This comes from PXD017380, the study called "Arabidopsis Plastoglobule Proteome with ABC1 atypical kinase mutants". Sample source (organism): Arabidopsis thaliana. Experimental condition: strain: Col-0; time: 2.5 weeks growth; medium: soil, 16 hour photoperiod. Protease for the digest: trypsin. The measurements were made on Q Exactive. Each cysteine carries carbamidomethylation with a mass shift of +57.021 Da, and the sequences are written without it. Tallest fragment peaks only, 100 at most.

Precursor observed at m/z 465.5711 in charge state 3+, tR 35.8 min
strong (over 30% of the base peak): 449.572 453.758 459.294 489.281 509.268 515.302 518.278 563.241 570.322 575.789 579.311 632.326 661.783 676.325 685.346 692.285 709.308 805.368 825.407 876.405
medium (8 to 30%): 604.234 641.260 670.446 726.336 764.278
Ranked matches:
1. MIDPIVNELAQK with an aluminium ion in place of three protons (+23.958 Da); the site is not settled	90%
Neutral mass: 1393.691 Da
Peaks accounted for: y4 (459.294); y9-H2O(2+) (509.268); y9(2+) (518.278); y10(2+) (575.789); y11(2+) (632.326); y6-NH3 (709.308); y6 (726.336); y7 (825.407)